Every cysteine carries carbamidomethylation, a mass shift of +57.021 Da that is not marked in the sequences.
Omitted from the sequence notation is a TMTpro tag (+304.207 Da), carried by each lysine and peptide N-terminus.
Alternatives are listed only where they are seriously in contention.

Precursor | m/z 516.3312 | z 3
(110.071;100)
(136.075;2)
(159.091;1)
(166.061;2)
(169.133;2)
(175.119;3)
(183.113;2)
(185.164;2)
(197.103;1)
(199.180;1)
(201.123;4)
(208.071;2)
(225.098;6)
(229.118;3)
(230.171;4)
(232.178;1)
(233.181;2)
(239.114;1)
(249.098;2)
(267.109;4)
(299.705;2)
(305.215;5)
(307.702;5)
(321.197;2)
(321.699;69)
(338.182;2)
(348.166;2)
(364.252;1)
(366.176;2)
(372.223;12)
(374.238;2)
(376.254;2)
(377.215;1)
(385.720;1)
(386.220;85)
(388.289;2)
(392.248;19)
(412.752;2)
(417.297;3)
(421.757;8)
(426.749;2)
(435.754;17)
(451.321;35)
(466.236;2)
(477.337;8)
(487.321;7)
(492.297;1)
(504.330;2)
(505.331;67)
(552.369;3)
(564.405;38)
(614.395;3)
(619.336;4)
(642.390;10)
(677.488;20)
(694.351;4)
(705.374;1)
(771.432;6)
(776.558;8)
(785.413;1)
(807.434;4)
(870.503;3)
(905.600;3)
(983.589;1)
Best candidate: SIHEVILK
Estimated confidence: 0.99
Other possibilities: none
Chemical formula: C59[13C]14H125N13[15N]4O18
Matched intensity: 85%
Bond coverage: 7 of 7
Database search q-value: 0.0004
Organism: Homo sapiens
Matched peaks: {"451.32": "y1", "564.41": "y2", "677.49": "y3", "776.56": "y4", "905.60": "y5", "392.25": "b1", "505.33": "b2", "642.39": "b3", "321.70": "b3++", "771.43": "b4", "386.22": "b4++", "870.50": "b5", "435.75": "b5++", "983.59": "b6", "492.30": "b6++", "487.32": "b2-H2O", "377.22": "b4-H2O++", "426.75": "b5-H2O++", "364.25": "a1", "477.34": "a2", "614.40": "a3", "201.12": "int. EV-CO", "229.12": "int. EV", "239.11": "int. HE-CO", "249.10": "int. HE-H2O", "267.11": "int. HE", "348.17": "int. HEV-H2O", "366.18": "int. HEV", "110.07": "H immonium", "305.22": "tag ion"}

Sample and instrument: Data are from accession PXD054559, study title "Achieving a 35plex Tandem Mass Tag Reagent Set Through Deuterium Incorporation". Organism(s): Homo sapiens. Recorded for this sample: material: cells. The protease here was trypsin. Method used for fragmentation: HCD.